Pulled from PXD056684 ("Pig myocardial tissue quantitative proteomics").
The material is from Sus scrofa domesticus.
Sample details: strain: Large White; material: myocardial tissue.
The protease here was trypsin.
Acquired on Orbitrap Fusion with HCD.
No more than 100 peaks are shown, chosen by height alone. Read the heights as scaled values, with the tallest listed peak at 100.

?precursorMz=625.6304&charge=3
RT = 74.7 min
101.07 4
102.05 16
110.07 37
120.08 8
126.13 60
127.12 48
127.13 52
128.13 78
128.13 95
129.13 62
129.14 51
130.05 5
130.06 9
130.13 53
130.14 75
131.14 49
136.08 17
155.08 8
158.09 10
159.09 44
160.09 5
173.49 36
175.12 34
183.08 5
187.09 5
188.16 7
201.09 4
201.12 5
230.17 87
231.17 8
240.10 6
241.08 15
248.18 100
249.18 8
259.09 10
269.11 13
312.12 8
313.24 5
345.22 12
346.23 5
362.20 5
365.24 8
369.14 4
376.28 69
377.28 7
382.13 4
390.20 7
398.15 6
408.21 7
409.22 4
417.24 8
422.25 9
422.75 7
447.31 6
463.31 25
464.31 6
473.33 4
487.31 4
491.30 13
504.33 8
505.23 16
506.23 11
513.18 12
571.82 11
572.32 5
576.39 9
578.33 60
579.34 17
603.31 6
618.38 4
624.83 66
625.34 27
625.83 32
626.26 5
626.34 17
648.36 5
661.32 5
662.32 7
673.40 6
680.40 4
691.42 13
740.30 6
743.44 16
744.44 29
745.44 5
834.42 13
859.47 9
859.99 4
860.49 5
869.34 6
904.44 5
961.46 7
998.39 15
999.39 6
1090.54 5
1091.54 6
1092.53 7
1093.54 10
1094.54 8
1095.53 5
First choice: MHEDINEEWISDK(tmt)
Probability: 99%
Elemental formula: C78[13C]4H124N19[15N]O28S
Precursor error: -1.4 ppm
Bond coverage: 10 of 12
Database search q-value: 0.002
Order taken from the database: M1-H2, I5-N6
Annotated peaks: Imm-E (102.05) | Imm-H (110.07) | reporter ion (126.13) | reporter ion (127.12) | reporter ion (127.13) | reporter ion (128.13) | reporter ion (128.13) | reporter ion (129.13) | reporter ion (129.14) | reporter ion (130.13) | reporter ion (130.14) | reporter ion (131.14) | Imm-W (159.09) | Imm-W isotope (160.09) | cleaved tag (230.17) | cleaved tag isotope (231.17) | b2 (269.11) | y1 (376.28) | y1 isotope (377.28) | internal-HED (382.13) | b3 (398.15) | y2 (491.30) | b4 (513.18) | y3 (578.33) | y3 isotope (579.34) | y4 (691.42) | b6 (740.30) | b7 (869.34) | b8 (998.39) | b8 isotope (999.39)